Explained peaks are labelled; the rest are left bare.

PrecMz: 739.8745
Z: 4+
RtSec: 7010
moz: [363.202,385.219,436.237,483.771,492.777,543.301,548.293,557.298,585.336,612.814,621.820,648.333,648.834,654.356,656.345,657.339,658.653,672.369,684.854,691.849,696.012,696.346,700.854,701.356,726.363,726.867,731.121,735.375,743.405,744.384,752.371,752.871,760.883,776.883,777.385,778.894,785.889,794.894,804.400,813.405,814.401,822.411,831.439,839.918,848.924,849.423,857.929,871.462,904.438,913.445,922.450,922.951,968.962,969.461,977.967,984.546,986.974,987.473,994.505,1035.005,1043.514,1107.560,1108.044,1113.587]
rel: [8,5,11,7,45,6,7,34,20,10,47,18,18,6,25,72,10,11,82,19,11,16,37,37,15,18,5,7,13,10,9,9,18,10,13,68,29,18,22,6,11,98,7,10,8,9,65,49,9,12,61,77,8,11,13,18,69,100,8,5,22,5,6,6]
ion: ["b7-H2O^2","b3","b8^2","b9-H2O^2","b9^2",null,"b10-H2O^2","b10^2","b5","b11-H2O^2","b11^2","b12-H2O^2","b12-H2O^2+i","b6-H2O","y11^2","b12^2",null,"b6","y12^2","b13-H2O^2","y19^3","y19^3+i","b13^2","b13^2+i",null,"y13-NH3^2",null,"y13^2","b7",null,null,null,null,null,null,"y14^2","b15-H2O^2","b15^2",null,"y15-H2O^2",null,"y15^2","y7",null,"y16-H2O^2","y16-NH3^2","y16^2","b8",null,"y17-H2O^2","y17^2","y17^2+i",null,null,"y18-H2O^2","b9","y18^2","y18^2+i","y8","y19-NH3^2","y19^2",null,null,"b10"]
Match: RVESISAQLEEASSTGGFLYAQNNTKR
Certainty: confident
Molecular formula: C125H202N38O45
Precursor mass error: +0.1 ppm
Matched intensity: 88%
Protein: Kv channel-interacting protein 4 (Kcnip4, Q6PHZ8)
Protein's organism: Mus musculus

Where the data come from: The sample is from Mus musculus. Experimental condition: run type: fraction series; strain: C57BL/6; material: hippocampus; extract: synaptosome fraction; treatment: DSSO cross-linking; fraction: SCX fraction 19. The sample was digested using trypsin. Precursors were fragmented using CID; instrument: LTQ Orbitrap Elite.